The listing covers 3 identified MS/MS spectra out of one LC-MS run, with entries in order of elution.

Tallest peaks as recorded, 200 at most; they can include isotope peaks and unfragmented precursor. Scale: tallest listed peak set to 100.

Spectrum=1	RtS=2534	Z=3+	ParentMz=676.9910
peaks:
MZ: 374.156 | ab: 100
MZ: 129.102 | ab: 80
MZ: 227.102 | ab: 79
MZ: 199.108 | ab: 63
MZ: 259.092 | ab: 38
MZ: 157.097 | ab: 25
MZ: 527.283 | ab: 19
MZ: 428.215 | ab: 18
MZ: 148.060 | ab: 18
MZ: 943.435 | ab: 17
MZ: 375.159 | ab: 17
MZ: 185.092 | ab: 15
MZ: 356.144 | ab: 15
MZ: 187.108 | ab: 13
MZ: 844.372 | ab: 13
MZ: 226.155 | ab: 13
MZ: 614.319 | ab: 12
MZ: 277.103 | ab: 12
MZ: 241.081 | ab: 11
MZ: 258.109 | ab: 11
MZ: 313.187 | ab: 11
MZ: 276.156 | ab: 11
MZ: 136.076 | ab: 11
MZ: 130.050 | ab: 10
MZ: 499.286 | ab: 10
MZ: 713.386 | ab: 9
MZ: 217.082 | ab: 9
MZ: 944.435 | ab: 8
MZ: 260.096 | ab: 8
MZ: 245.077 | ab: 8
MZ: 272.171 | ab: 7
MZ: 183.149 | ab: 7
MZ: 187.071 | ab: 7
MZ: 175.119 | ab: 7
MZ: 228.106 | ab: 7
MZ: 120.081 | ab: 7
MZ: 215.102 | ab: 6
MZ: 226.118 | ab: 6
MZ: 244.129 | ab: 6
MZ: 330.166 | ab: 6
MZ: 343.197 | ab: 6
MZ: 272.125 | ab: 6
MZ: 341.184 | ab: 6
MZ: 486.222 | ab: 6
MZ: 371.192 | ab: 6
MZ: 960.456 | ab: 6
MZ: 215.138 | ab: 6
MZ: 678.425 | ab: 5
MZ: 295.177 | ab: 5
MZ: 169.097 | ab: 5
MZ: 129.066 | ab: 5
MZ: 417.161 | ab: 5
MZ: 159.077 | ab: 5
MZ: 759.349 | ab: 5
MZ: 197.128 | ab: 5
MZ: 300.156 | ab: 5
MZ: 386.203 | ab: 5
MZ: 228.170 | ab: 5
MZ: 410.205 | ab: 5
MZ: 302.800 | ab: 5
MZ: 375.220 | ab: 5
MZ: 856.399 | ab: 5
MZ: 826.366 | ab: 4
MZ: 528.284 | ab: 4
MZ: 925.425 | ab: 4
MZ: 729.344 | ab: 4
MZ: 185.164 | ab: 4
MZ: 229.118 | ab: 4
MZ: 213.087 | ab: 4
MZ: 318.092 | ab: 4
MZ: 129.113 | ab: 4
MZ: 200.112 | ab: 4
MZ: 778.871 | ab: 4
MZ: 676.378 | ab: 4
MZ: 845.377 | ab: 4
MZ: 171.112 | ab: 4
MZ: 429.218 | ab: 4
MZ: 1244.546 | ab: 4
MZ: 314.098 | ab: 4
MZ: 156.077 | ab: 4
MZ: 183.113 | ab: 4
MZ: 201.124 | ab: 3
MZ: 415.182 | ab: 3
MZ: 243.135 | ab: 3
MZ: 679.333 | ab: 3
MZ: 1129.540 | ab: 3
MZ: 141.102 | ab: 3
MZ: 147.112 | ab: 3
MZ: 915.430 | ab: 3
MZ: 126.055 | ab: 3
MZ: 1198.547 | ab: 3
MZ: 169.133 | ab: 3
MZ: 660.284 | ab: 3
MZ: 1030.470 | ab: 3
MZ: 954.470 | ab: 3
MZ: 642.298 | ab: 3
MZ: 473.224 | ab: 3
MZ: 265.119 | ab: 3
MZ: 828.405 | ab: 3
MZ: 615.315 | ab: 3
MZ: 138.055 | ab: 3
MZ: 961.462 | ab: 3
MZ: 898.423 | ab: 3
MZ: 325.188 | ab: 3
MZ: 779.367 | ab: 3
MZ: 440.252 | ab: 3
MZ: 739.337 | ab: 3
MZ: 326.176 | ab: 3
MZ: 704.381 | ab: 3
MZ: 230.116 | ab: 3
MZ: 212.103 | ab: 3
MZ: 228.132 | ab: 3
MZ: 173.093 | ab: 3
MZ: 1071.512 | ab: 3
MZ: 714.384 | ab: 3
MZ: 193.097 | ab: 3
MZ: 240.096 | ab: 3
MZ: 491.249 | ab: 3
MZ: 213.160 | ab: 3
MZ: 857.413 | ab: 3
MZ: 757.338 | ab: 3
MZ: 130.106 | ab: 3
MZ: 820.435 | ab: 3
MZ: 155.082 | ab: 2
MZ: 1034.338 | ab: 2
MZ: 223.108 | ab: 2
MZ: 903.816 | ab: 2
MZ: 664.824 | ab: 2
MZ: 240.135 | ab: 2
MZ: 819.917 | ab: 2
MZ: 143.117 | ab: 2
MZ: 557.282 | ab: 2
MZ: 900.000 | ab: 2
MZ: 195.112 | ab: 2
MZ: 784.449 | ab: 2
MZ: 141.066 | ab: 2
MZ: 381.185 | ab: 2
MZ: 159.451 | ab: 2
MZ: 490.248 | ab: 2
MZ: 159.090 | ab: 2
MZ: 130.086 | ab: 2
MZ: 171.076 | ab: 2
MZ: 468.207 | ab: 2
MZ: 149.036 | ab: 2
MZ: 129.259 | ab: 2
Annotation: y1-H2O = 130.050; y1 = 148.060; b3²⁺ = 157.097; b2 = 185.092; internal-AGE-H2O = 240.096; internal-AGE = 258.109; y2-H2O = 259.092; y2-H2O 13C = 260.096; y2 = 277.103; b3-H2O = 295.177; internal-GEI = 300.156; b3 = 313.187; internal-SDD = 318.092; internal-PKD = 341.184; internal-KDV = 343.197; y3-H2O = 356.144; internal-AGEI = 371.192; y3 = 374.156; y3 13C = 375.159; internal-KAGE = 386.203; b4-H2O = 410.205; internal-GEID = 415.182; internal-DVSD = 417.161; b4 = 428.215; b4 13C = 429.218; internal-PKDV = 440.252; y4 = 473.224; a5 = 499.286; b5 = 527.283; b5 13C = 528.284; b6 = 614.319; y12-NH3²⁺ = 642.298; b13²⁺ = 664.824; b7 = 729.344; b15²⁺ = 778.871; b15²⁺ 13C = 779.367; b16²⁺ = 828.405; b8 = 844.372; b8 13C = 845.377; b9-H2O = 925.425; b9 = 943.435; b9 13C = 944.435
Possible identities:
1) SPKDVSDDVKAGEIDVPEE (almost certain)
PTMs: none; Observed mass: 2027.951 Da

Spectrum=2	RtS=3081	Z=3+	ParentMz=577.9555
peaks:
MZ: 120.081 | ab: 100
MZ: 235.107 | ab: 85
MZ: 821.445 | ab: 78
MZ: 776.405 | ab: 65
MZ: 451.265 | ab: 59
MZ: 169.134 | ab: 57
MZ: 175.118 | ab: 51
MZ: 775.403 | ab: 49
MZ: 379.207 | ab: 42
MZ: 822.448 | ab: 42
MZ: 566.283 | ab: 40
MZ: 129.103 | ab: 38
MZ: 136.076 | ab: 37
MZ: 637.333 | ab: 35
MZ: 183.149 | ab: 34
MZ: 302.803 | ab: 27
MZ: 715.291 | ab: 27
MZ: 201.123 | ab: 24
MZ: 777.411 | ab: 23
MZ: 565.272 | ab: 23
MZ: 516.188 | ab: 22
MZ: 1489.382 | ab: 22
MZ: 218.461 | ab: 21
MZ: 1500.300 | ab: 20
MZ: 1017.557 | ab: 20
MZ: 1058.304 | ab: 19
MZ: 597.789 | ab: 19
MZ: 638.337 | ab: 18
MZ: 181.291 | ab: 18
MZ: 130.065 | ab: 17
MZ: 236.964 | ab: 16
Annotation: a2 = 129.103; Y immonium = 136.076; y1 = 175.118; y3 = 451.265; b5 = 516.188; y4 = 566.283; y5 = 637.333; y5 13C = 638.337; b7 = 715.291; y7 = 821.445; y7 13C = 822.448; y9 = 1017.557
Possible identities:
1) VGDEDAQPVALADIYR (highly likely)
PTMs: none; From protein: SnoaL-like domain-containing protein (NFIA_106720, A1CX32); Observed mass: 1730.845 Da

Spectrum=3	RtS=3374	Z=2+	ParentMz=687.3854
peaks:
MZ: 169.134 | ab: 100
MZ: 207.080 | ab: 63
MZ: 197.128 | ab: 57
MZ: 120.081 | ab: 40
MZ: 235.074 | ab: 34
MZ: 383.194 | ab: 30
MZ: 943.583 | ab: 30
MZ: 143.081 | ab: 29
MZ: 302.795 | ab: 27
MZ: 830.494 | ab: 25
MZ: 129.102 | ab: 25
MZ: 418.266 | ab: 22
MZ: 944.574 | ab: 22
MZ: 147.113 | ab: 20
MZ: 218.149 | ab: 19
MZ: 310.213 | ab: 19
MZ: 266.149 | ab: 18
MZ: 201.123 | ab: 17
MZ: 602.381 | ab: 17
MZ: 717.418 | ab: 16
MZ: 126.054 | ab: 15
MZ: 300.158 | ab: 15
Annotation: y1-H2O = 129.102; y1 = 147.113; y2-NH3 = 201.123; a2 = 207.080; y2 = 218.149; b2 = 235.074; internal-PVL = 310.213; y4 = 418.266; y6 = 602.381; y7 = 717.418; y8 = 830.494; y9 = 943.583
Possible identities:
1) M(ox)SPVLLDALTVAK (highly likely)
PTMs: oxidation on M1; Observed mass: 1372.756 Da

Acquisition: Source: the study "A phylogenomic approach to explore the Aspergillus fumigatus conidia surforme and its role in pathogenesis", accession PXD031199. Trypsin shaving of the conidial surface of four Aspergillus species (A. fumigatus, A. fischeri, A. oerlinghausenensis, A. lentulus) in resting and swollen (4 h germinated) conidia. The aim is to find surface proteins unique to A. fumigatus. Three biological replicates per species. The sample: material: conidial surface peptides (trypsin shaving); medium: potato dextrose agar. Protease: trypsin. The mass spectrometer used for acquisition was Q Exactive HF.